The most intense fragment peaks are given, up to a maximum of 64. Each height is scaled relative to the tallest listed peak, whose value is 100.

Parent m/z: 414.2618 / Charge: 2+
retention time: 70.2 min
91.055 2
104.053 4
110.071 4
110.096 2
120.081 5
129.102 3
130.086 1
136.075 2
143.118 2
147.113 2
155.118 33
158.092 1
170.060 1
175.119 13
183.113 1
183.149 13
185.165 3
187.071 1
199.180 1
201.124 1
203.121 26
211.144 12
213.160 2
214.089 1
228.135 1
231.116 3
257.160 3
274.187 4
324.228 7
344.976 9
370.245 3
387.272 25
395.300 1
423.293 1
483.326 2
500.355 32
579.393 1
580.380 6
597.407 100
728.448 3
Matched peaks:
- y1 +R, 175.119
- y2 +V, 274.187
- y3 +L, 387.272
- y4 +L, 500.355
- y5 +P, 597.407
- y6 +M, 728.448
- b2 +VM, 231.116
- y1-NH3, 158.092
- y2-NH3, 257.160
- y3-NH3, 370.245
- y4-NH3, 483.326
- y5-NH3, 580.380
- a2, 203.121
- internal PL-CO, 183.149
- internal LV-CO, 185.165
- internal PL, 211.144
- internal LV, 213.160
- internal PLL, 324.228
- internal PLLV, 423.293
- immonium M, 104.053
Possible peptides:
- VMPLLVR: 0.99
Elemental formula: C38H70N10O8S | Calculated mass: 826.5099 Da

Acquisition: Recorded for this sample: organism: Cuerna striata; material: spermatostyles (pooled from several males); extract: SDS-PAGE gel slice, in-gel tryptic digest; fraction: gel slice 2. Enzymatic digestion was performed using trypsin. MS instrument: Orbitrap Fusion Lumos.